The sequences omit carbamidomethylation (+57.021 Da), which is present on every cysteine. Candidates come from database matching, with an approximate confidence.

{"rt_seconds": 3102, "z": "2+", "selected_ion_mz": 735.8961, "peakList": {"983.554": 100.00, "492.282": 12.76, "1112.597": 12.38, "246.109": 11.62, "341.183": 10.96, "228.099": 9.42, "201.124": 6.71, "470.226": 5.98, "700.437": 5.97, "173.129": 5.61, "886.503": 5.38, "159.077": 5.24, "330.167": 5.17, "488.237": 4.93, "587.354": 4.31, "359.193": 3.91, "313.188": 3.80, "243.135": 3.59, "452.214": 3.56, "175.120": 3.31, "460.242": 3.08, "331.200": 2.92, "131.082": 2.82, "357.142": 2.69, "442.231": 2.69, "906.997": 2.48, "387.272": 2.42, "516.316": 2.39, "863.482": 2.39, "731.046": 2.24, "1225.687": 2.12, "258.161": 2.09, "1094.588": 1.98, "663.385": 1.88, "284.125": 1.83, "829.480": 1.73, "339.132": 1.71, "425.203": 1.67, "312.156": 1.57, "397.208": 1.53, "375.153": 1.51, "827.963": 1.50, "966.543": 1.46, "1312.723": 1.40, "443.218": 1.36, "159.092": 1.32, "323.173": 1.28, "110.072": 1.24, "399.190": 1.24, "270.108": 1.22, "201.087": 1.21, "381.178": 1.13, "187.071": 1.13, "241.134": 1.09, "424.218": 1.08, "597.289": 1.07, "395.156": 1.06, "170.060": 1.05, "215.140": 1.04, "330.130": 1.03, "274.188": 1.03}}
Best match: SASLEPGELAELVR
Conf.: 0.99
Lower-ranked matches: -
Elemental formula: C63H107N17O23
Calculated monoisotopic mass: 1469.7726 Da
Bond coverage: 12 of 13
Source protein: N-acetylneuraminate-9-phosphate synthase (NANS, Q9NR45)
Residues: 251-264
Taxon: Homo sapiens
Neutral mass: 1469.778 Da
Stretches of unproven order: S1-A2
Annotated peaks: 131.082 is a2, 159.077 is b2, 173.129 is int. SL-CO, 175.120 is y1, 187.071 is int. GE, 201.087 is int. AE, 201.124 is int. SL, 215.140 is int. LE-CO, 228.099 is b3-H2O, 243.135 is int. LE, 246.109 is b3, 274.188 is y2, 284.125 is int. EPG, 312.156 is int. SLE-H2O, 330.167 is int. SLE, 331.200 is a4, 341.183 is b4-H2O, 359.193 is b4, 387.272 is y3, 397.208 is int. LEPG, 443.218 is int. ELAE, 460.242 is a5, 470.226 is b5-H2O, 488.237 is b5, 492.282 is y9++, 516.316 is y4, 587.354 is y5, 597.289 is int. PGELAE, 700.437 is y6, 829.480 is y7, 886.503 is y8, 983.554 is y9, 1094.588 is y10-H2O, 1112.597 is y10, 1225.687 is y11, 1312.723 is y12

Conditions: The sample is from Homo sapiens. Note that fragmentation was by HCD.